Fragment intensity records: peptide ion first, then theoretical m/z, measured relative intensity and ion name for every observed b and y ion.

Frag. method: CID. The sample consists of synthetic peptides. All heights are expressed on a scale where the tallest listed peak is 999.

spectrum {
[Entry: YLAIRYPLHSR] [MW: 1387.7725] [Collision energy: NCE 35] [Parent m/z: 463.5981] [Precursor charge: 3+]
# mass/charge	Int.	assignment
175.119	7	y1
200.109	6	y3^2
262.151	12	y2
277.155	110	b2
305.177	9	y5^2
309.192	4	b5^2
348.192	25	b3
386.709	6	y6^2
399.210	38	y3
439.250	18	b7^2
495.792	8	b8^2
512.294	8	y4
521.301	91	y8^2
556.820	999	y9^2
564.322	13	b9^2
607.838	5	b10^2
609.347	18	y5
613.362	215	y10^2
617.377	9	b5
772.410	4	y6
780.440	10	b6
877.493	3	b7
990.577	3	b8
}

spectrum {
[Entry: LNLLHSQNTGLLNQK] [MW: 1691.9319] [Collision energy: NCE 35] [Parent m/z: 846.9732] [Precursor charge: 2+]
# mass/charge	Int.	assignment
275.171	25	y2
341.218	189	b3
387.229	6	y7^2
389.214	163	y3
454.302	48	b4
502.298	171	y4
508.280	5	y9^2
511.275	7	b9^2
551.796	5	y10^2
591.361	329	b5
596.328	25	b11^2
615.382	63	y5
620.326	533	y11^2
652.870	42	b12^2
672.404	181	y6
676.868	137	y12^2
678.393	120	b6
709.891	28	b13^2
733.410	380	y13^2
773.452	361	y7
773.920	361	b14^2
790.431	117	y14^2
806.452	135	b7
887.495	167	y8
920.495	154	b8
1015.553	173	y9
1021.543	123	b9
1078.564	69	b10
1102.585	999	y10
1191.648	324	b11
1239.644	728	y11
1304.732	372	b12
1352.728	101	y12
1418.775	164	b13
1465.812	6	y13
1546.834	69	b14
}

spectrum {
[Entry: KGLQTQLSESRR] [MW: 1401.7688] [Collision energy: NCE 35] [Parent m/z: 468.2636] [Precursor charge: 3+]
# mass/charge	Int.	assignment
150.108	1	b3^2
166.114	2	y2^2
175.119	32	y1
186.124	5	b2
209.630	50	y3^2
214.137	2	b4^2
274.151	10	y4^2
299.208	9	b3
317.667	15	y5^2
331.220	4	y2
374.209	16	y6^2
385.232	8	b7^2
418.252	27	y3
427.266	11	b4
428.748	11	b8^2
438.238	30	y7^2
488.762	66	y8^2
493.269	9	b9^2
528.314	13	b5
547.295	14	y4
552.791	102	y9^2
609.333	250	y10^2
614.836	53	b11^2
634.327	17	y5
637.844	999	y11^2
656.373	12	b6
747.411	5	y6
769.457	5	b7
856.489	2	b8
875.469	1	y7
976.517	1	y8
985.531	11	b9
1072.563	1	b10
1104.576	1	y9
1228.664	1	b11
}

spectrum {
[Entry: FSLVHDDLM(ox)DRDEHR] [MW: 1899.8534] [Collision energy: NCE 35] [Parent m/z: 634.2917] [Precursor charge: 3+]
# mass/charge	Int.	assignment
221.114	1	y3^2
235.108	27	b2
312.178	176	y2
348.192	50	b3
350.177	10	b6^2
356.678	68	y5^2
407.690	2	b7^2
414.191	6	y6^2
441.220	78	y3
447.260	42	b4
464.232	57	b8^2
487.709	6	y7^2
544.251	203	y8^2
556.247	141	y4
584.319	62	b5
595.263	11	b10^2
601.765	124	y9^2
659.278	273	y10^2
673.314	16	b11^2
699.346	53	b6
712.349	28	y5
727.807	999	y11^2
730.827	115	b12^2
777.342	393	y12^2
795.349	326	b13^2
814.373	95	b7
827.375	4	y6
833.884	185	y13^2
863.878	123	b14^2
877.400	68	y14^2
927.457	7	b8
1074.492	1	b9
1087.495	4	y8
1189.519	13	b10
1202.522	2	y9
1460.647	1	b12
1589.690	1	b13
}

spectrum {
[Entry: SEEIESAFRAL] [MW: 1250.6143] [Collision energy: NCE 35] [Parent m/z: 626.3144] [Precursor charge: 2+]
# mass/charge	Int.	assignment
203.139	186	y2
217.082	164	b2
332.692	2	y6^2
346.124	335	b3
359.240	409	y3
397.214	4	y7^2
453.756	7	y8^2
459.209	294	b4
506.309	680	y4
518.277	84	y9^2
525.249	865	b9^2
560.767	999	b10^2
577.346	314	y5
588.251	320	b5
664.378	622	y6
675.283	116	b6
746.320	270	b7
793.420	697	y7
893.389	188	b8
906.504	213	y8
1035.547	162	y9
1049.490	725	b9
1120.527	147	b10
}

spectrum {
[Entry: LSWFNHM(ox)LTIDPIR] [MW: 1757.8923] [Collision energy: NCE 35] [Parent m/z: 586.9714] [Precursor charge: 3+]
# mass/charge	Int.	assignment
175.119	18	y1
193.132	13	y3^2
201.123	117	b2
288.203	11	y2
307.187	35	y5^2
357.711	44	y6^2
385.256	552	y3
387.203	48	b3
393.190	8	b6^2
466.708	45	b7^2
487.771	56	y8^2
500.283	591	y4
523.250	566	b8^2
534.271	68	b4
556.300	150	y9^2
573.774	507	b9^2
613.322	822	y10^2
613.367	822	y5
630.316	144	b10^2
648.314	19	b5
686.856	539	y11^2
687.829	487	b11^2
714.414	318	y6
736.356	4	b12^2
779.895	999	y12^2
785.373	39	b6
792.898	16	b13^2
823.411	529	y13^2
827.499	53	y7
932.408	13	b7
974.534	15	y8
1045.492	43	b8
1111.593	1	y9
1146.540	47	b9
1259.624	10	b10
1374.651	3	b11
}

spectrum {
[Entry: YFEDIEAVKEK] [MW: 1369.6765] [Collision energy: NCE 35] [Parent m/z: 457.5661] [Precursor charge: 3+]
# mass/charge	Int.	assignment
147.113	6	y1
202.629	1	y3^2
252.163	3	y4^2
276.155	6	y2
287.682	24	y5^2
311.139	127	b2
352.203	11	y6^2
404.250	19	y3
408.745	85	y7^2
440.182	14	b3
466.258	46	y8^2
503.319	23	y4
530.780	999	y9^2
548.271	1	b9^2
555.209	24	b4
574.356	45	y5
604.314	450	y10^2
612.793	17	b10^2
668.293	14	b5
703.398	25	y6
797.335	11	b6
816.483	10	y7
868.372	3	b7
931.509	5	y8
967.441	3	b8
1060.552	1	y9
1095.536	1	b9
}

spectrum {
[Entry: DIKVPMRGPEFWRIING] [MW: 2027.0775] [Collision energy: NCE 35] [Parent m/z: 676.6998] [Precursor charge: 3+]
# mass/charge	Int.	assignment
190.082	1	y2
229.118	4	b2
277.171	1	b5^2
303.166	1	y3
357.213	12	b3
416.250	1	y4
420.742	5	b7^2
453.253	1	y7^2
456.282	88	b4
553.334	2	b5
562.300	4	b10^2
566.301	1	y9^2
572.352	3	y5
684.375	1	b6
728.874	1	b12^2
738.382	6	y12^2
758.431	6	y6
786.909	999	y13^2
806.924	5	b13^2
836.443	482	y14^2
840.476	1	b7
863.466	7	b14^2
897.497	2	b8
900.491	184	y15^2
905.499	12	y7
920.009	11	b15^2
994.550	1	b9
1034.542	1	y8
1123.593	1	b10
1131.595	1	y9
1188.616	7	y10
1270.661	1	b11
}

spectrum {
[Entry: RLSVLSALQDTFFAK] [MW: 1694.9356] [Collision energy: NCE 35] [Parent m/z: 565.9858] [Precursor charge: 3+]
# mass/charge	Int.	assignment
179.116	2	b3^2
183.113	4	y3^2
218.150	99	y2
270.192	9	b2
285.192	10	b5^2
307.171	3	y5^2
328.708	28	b6^2
357.224	16	b3
364.227	353	b7^2
364.684	353	y6^2
365.218	207	y3
420.769	828	b8^2
428.714	288	y7^2
456.293	65	b4
484.798	241	b9^2
485.256	580	y8^2
512.287	192	y4
520.774	102	y9^2
542.311	240	b10^2
569.377	45	b5
592.835	315	b11^2
613.334	170	y5
620.832	12	y11^2
656.409	97	b6
666.370	156	b12^2
670.366	8	y12^2
727.446	869	b7
728.361	999	y6
739.904	287	b13^2
770.424	2	y14^2
775.422	415	b14^2
840.530	202	b8
856.420	888	y7
968.589	5	b9
969.504	101	y8
1040.541	12	y9
1083.616	1	b10
1127.573	9	y10
1331.732	1	b12
}

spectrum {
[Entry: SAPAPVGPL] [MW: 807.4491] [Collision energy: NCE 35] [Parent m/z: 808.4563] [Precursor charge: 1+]
# mass/charge	Int.	assignment
229.155	6	y2
256.129	1	b3
286.176	67	y3
327.166	8	b4
385.245	7	y4
424.219	7	b5
482.297	827	y5
523.287	88	b6
553.334	16	y6
580.309	124	b7
650.387	999	y7
677.362	23	b8
721.424	6	y8
}